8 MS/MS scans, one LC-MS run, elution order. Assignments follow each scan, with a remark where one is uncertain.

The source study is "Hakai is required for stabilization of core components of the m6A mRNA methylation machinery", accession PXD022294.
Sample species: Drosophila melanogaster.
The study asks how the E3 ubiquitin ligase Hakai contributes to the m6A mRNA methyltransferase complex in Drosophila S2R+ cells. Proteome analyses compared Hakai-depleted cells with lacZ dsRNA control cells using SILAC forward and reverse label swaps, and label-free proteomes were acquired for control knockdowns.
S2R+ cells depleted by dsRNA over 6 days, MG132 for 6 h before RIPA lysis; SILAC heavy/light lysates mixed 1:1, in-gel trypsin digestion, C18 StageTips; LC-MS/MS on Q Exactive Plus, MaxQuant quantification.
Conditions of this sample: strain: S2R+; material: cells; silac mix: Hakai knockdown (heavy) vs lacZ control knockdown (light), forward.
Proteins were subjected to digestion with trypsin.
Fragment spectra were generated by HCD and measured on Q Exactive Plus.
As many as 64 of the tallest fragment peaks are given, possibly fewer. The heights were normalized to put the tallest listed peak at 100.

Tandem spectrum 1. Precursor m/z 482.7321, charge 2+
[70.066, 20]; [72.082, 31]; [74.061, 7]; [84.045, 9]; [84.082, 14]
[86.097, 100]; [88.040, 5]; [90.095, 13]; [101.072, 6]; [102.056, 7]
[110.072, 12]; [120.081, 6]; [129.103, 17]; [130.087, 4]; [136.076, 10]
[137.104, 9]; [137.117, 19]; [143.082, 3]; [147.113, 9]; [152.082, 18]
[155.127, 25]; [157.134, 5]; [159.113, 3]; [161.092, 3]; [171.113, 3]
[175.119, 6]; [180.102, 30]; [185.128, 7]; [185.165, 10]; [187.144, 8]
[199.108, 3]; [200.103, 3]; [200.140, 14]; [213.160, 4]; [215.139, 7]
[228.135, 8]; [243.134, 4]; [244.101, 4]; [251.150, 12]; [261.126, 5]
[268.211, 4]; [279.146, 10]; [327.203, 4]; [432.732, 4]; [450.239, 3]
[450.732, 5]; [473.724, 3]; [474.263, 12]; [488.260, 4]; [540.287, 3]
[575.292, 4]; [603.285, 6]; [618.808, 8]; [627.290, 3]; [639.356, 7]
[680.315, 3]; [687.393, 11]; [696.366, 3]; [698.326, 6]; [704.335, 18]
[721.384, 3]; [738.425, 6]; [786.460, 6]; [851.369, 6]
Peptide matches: {"IM(+15.99)TDGFEK(+8.01)": 0.85}
Formula: C35[13C]6H65N7[15N]2O15S
Explained intensity: 36%
Protein's organism: Drosophila melanogaster
Peak labels: 74.061 imm(T); 84.045 imm(E-H2O); 86.097 imm(L/I); 88.040 imm(D); 102.056 imm(E); 120.081 imm(F); 137.117 y(1)-H2O; 155.127 y(1); 261.126 b(2); 450.732 parent-CH4SO^2+; 473.724 parent-H2O^2+; 488.260 y(4); 603.285 y(5); 704.335 y(6); 851.369 y(7)

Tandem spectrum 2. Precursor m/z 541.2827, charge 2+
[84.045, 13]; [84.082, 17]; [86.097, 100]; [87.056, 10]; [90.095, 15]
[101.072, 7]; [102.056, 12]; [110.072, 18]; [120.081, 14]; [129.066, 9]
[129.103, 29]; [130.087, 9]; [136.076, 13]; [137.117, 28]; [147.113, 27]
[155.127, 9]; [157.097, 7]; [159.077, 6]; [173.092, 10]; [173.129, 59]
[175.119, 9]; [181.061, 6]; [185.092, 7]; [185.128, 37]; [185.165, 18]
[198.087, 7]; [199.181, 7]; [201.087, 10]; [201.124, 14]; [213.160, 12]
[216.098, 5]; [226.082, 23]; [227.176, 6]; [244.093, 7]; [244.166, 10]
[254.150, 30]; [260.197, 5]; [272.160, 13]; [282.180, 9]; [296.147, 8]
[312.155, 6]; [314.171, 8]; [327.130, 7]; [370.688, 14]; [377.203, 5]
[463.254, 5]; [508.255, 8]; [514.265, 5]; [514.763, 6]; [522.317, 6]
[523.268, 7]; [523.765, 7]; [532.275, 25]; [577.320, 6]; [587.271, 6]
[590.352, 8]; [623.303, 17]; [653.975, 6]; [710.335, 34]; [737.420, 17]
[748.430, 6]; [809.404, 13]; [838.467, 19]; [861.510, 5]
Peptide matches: {"(+42.01)-NSTFSDKLK": 0.85}
Formula: C47H76N12O17
Explained intensity: 38%
Protein's organism: Drosophila melanogaster
Peak labels: 84.082 imm(K-NH3); 86.097 imm(L/I); 87.056 imm(N); 120.081 imm(F); 129.066 a(1); 129.103 y(1)-H2O; 130.087 y(1)-NH3; 147.113 y(1); 216.098 a(2); 226.082 b(2)-H2O; 244.093 b(2); 260.197 y(2); 327.130 b(3)-H2O; 463.254 y(8)^2+; 532.275 parent-H2O^2+; 590.352 y(5); 737.420 y(6); 838.467 y(7)

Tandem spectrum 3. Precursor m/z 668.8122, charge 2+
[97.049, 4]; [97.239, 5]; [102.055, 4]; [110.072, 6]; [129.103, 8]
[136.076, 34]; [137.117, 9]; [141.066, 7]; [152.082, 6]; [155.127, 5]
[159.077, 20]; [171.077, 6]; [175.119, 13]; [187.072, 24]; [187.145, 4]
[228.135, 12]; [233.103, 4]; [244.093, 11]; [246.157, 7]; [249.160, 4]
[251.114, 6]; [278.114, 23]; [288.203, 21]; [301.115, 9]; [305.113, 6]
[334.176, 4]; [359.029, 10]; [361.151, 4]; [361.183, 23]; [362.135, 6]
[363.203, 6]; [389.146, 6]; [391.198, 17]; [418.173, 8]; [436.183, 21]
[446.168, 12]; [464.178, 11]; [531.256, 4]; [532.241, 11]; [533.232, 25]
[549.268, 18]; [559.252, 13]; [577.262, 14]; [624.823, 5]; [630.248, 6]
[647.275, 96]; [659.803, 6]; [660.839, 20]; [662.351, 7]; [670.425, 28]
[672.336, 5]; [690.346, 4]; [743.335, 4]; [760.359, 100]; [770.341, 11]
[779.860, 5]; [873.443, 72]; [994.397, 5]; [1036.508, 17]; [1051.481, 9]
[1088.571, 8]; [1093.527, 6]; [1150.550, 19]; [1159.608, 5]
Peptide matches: {"GEGGYLINGN(+0.98)GER": 0.98}
Formula: C55H85N17O22
Explained intensity: 71%
Protein's organism: Drosophila melanogaster
Peak labels: 102.055 imm(E); 136.076 imm(Y); 159.077 a(2); 175.119 y(1); 187.072 b(2); 228.135 internal-IN; 244.093 b(3); 278.114 internal-GGY; 301.115 b(4); 334.176 internal-GYL; 361.183 y(3); 391.198 internal-GGYL; 436.183 a(5); 446.168 b(5)-H2O; 464.178 b(5); 533.232 y(5); 549.268 a(6); 559.252 b(6)-H2O; 577.262 b(6); 630.248 y(6)-NH3; 647.275 y(6); 659.803 parent-H2O^2+; 662.351 a(7); 672.336 b(7)-H2O; 690.346 b(7); 743.335 y(7)-NH3; 760.359 y(7); 873.443 y(8); 1036.508 y(9); 1093.527 y(10); 1150.550 y(11)

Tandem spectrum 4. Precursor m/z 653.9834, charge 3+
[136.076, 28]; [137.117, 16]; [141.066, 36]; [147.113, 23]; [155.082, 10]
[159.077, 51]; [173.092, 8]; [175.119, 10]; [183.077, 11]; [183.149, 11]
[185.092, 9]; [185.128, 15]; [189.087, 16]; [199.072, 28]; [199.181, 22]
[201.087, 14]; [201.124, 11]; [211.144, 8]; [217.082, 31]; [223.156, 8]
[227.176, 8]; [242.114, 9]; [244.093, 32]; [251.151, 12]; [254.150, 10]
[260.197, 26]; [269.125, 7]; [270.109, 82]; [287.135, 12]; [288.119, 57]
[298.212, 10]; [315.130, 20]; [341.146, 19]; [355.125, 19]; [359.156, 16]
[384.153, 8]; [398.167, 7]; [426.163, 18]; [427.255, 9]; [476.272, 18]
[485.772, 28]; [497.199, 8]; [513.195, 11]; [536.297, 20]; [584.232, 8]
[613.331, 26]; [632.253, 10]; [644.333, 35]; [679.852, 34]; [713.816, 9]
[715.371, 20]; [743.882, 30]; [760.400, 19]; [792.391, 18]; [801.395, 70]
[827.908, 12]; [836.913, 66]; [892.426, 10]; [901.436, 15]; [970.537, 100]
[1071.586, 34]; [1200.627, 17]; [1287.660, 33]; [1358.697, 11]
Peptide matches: {"ASEAN(+0.98)GAASETPLFHSELK": 0.99}
Formula: C84H130N22O32
Explained intensity: 81%
Protein's organism: Drosophila melanogaster
Peak labels: 141.066 b(2)-H2O; 147.113 y(1); 159.077 b(2); 173.092 internal-EA-CO; 183.077 internal-EA-H2O; 183.149 internal-PL-CO; 189.087 internal-SE-CO; 199.072 internal-SE-H2O; 201.087 internal-EA; 211.144 internal-PL; 217.082 internal-SE; 244.093 internal-AN(+0.98)G; 260.197 y(2); 270.109 b(3)-H2O; 287.135 internal-GAAS; 288.119 b(3); 315.130 internal-AN(+0.98)GA; 341.146 b(4)-H2O; 359.156 b(4); 476.272 y(4); 485.772 y(8)^2+; 513.195 b(6)-H2O; 536.297 y(9)^2+; 584.232 b(7)-H2O; 613.331 y(5); 644.333 y(11)^2+; 679.852 y(12)^2+; 715.371 y(13)^2+; 743.882 y(14)^2+; 760.400 y(6); 792.391 y(15)-H2O^2+; 801.395 y(15)^2+; 827.908 y(16)-H2O^2+; 836.913 y(16)^2+; 892.426 y(17)-H2O^2+; 901.436 y(17)^2+; 970.537 y(8); 1071.586 y(9); 1200.627 y(10); 1287.660 y(11); 1358.697 y(12)

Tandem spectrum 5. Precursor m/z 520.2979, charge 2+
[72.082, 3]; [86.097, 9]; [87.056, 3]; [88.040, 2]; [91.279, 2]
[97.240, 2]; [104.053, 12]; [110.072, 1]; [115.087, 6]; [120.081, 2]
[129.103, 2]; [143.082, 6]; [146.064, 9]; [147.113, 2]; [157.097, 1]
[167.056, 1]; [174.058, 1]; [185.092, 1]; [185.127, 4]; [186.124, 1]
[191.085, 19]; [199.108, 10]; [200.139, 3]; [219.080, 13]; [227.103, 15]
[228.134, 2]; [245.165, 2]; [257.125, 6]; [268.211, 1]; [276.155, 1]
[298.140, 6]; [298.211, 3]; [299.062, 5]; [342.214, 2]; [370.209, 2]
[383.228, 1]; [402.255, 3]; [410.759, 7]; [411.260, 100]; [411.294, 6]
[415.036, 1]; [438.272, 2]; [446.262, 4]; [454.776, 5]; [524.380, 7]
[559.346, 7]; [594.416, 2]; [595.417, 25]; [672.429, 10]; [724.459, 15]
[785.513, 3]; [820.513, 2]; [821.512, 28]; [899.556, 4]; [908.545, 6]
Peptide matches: {"MSPEAILLR(+10.01)": 0.99}
Formula: C39[13C]6H80N8[15N]4O13S
Explained intensity: 73%
Peak labels: 86.097 imm(L/I); 104.053 imm(M); 157.097 internal-SP-CO; 185.092 internal-SP; 185.127 y(1); 191.085 a(2); 199.108 internal-PE-CO; 219.080 b(2); 227.103 internal-PE; 298.140 internal-PEA; 298.211 y(2); 402.255 y(7)-H2O^2+; 411.260 y(7)^2+; 411.294 y(3); 446.262 y(8)-NH3^2+; 454.776 y(8)^2+; 524.380 y(4); 595.417 y(5); 724.459 y(6); 821.512 y(7); 908.545 y(8)

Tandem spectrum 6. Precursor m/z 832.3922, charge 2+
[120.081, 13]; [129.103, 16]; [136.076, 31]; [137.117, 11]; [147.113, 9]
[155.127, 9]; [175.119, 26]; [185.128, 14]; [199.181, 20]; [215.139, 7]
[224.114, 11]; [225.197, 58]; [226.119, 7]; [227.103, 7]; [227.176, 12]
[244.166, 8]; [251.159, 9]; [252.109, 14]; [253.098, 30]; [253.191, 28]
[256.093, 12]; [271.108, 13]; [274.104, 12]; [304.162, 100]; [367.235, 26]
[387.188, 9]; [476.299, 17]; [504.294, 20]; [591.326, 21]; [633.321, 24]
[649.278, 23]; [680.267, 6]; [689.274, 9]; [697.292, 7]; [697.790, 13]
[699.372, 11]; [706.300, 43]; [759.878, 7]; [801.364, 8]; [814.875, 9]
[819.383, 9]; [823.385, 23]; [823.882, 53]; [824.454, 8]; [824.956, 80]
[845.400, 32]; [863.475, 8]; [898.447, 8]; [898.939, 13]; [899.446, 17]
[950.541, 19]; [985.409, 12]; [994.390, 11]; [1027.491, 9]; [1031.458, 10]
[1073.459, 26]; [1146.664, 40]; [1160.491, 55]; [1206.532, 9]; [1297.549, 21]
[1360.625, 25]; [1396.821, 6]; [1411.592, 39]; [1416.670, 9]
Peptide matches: {"(+26.02)-IINHSC(+125.05)PDTIDER": 0.75}
Peak labels: 175.119 y(1); 215.139 internal-TI; 224.114 internal-NH-CO; 225.197 a(2); 252.109 internal-NH; 253.191 b(2); 304.162 y(2); 367.235 b(3); 476.299 a(4); 504.294 b(4); 591.326 b(5); 633.321 y(5); 649.278 y(10)^2+; 697.292 y(11)-H2O^2+; 697.790 y(11)-NH3^2+; 706.300 y(11)^2+; 819.383 b(6); 823.385 parent-H2O^2+; 823.882 parent-NH3^2+; 845.400 y(7); 1031.458 b(8); 1073.459 y(8); 1160.491 y(9); 1297.549 y(10); 1360.625 b(11); 1411.592 y(11)

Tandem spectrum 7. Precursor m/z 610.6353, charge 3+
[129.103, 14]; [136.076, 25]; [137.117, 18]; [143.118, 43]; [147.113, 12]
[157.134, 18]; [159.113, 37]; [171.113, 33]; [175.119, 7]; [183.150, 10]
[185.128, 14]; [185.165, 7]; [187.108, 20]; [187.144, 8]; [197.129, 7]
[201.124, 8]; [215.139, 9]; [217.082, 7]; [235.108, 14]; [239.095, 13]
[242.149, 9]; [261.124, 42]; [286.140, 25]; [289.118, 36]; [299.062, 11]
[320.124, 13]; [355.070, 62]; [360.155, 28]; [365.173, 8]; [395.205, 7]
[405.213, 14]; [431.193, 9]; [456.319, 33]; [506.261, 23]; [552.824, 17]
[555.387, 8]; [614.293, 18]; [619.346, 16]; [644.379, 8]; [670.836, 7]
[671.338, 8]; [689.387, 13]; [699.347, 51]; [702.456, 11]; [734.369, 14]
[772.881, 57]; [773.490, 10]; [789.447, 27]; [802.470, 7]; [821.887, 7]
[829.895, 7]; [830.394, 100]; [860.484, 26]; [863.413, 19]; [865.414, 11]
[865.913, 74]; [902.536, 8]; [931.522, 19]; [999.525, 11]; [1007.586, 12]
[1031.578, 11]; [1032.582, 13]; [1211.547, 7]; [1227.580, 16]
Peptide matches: {"VADFGLC(+125.05)K(+8.01)EDITYGR(+10.01)": 0.99}
Formula: C68[13C]12H122N14[15N]6O26S
Explained intensity: 51%
Peak labels: 136.076 imm(Y); 143.118 a(2); 171.113 b(2); 185.128 y(1); 187.144 internal-IT-CO; 197.129 internal-IT-H2O; 215.139 internal-IT; 242.149 y(2); 286.140 b(3); 320.124 internal-DFG; 365.173 internal-C(+125.05)K(+8.01); 405.213 y(3); 506.261 y(4); 614.293 y(9)^2+; 619.346 y(5); 670.836 y(10)^2+; 671.338 y(10)^2+ iso1; 699.347 y(11)^2+; 734.369 y(6); 772.881 y(12)^2+; 821.887 y(13)-NH3^2+; 830.394 y(13)^2+; 863.413 y(7); 865.913 y(14)^2+; 999.525 y(8); 1211.547 b(10); 1227.580 y(9)

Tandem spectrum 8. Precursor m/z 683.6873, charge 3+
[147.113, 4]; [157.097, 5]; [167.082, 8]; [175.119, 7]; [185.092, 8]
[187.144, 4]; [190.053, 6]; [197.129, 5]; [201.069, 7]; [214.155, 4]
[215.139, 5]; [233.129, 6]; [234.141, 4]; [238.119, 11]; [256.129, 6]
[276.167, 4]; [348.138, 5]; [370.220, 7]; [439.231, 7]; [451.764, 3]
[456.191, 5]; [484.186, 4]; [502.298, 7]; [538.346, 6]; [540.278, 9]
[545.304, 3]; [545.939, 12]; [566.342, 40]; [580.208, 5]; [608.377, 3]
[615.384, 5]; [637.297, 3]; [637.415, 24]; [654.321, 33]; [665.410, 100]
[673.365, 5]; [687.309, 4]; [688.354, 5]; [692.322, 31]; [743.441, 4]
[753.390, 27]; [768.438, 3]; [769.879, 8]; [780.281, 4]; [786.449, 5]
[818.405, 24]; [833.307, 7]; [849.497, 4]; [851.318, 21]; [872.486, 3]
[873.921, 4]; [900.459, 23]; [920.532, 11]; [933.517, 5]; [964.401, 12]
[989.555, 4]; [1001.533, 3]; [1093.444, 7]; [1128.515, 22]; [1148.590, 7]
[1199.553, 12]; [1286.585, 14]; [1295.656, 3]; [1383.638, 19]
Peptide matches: {"NRVPVVPSAC(+125.05)FVNTYTR picked at isotope +1": 0.99}
Formula: C91H142N26O26S
Explained intensity: 69%
Protein's organism: Drosophila melanogaster
Peak labels: 157.097 internal-PS-CO; 167.082 internal-PS-H2O; 175.119 y(1); 185.092 internal-PS; 197.129 internal-VP; 234.141 b(4)^2+; 238.119 internal-PSA-H2O; 256.129 internal-PSA; 276.167 y(2); 370.220 b(3); 439.231 y(3); 451.764 b(9)-H2O^2+; 484.186 internal-PSAC(+125.05); 538.346 a(5); 540.278 y(4); 566.342 b(5); 637.297 y(5)-NH3; 637.415 a(6); 654.321 y(5); 665.410 b(6); 692.322 y(11)^2+; 753.390 y(6); 849.497 b(8); 900.459 y(7); 920.532 b(9); 1128.515 y(8); 1148.590 b(10); 1199.553 y(9); 1286.585 y(10); 1295.656 b(11); 1383.638 y(11)